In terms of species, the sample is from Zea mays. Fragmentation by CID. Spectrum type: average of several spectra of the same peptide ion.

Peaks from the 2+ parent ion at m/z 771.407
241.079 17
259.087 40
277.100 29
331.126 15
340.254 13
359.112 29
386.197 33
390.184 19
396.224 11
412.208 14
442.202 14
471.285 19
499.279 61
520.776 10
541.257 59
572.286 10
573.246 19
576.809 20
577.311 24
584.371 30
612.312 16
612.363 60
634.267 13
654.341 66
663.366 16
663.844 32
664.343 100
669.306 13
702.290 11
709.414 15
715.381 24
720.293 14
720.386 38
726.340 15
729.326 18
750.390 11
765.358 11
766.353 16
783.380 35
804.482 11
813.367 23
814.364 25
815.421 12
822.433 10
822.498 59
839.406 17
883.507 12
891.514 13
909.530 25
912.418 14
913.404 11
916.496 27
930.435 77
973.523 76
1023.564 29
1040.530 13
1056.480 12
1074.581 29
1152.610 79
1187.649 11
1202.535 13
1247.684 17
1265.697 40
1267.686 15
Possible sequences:
1. LLISGGAPLSNEIEE - confident
PTMs: none
Matched intensity: 46%
Bonds covered: 8 of 14
Stretches of unproven order: S4-A7
Fragment annotation:
241.079 17 (unassigned)
259.087 40 (y2-H2O)
277.100 29 (y2)
331.126 15 (int(SNE))
340.254 13 (b3)
359.112 29 (unassigned)
386.197 33 (unassigned)
390.184 19 (y3)
396.224 11 (unassigned)
412.208 14 (int(PLSN))
442.202 14 (unassigned)
471.285 19 (unassigned)
499.279 61 (unassigned)
520.776 10 (unassigned)
541.257 59 (int(PLSNE))
572.286 10 (unassigned)
573.246 19 (unassigned)
576.809 20 (unassigned)
577.311 24 (unassigned)
584.371 30 (a7)
612.312 16 (unassigned)
612.363 60 (b7)
634.267 13 (unassigned)
654.341 66 (int(PLSNEI))
663.366 16 (unassigned)
663.844 32 (unassigned)
664.343 100 (unassigned)
669.306 13 (unassigned)
702.290 11 (y6-H2O)
709.414 15 (b8)
715.381 24 (unassigned)
720.293 14 (y6)
720.386 38 (unassigned)
726.340 15 (unassigned)
729.326 18 (unassigned)
750.390 11 (unassigned)
765.358 11 (unassigned)
766.353 16 (unassigned)
783.380 35 (unassigned)
804.482 11 (b9-H2O)
813.367 23 (unassigned)
814.364 25 (unassigned)
815.421 12 (unassigned)
822.433 10 (unassigned)
822.498 59 (b9)
839.406 17 (unassigned)
883.507 12 (unassigned)
891.514 13 (b10-H2O)
909.530 25 (b10)
912.418 14 (y8-H2O)
913.404 11 (y8-NH3)
916.496 27 (unassigned)
930.435 77 (y8)
973.523 76 (unassigned)
1023.564 29 (b11)
1040.530 13 (unassigned)
1056.480 12 (unassigned)
1074.581 29 (unassigned)
1152.610 79 (b12)
1187.649 11 (unassigned)
1202.535 13 (y12)
1247.684 17 (b13-H2O)
1265.697 40 (b13)
1267.686 15 (unassigned)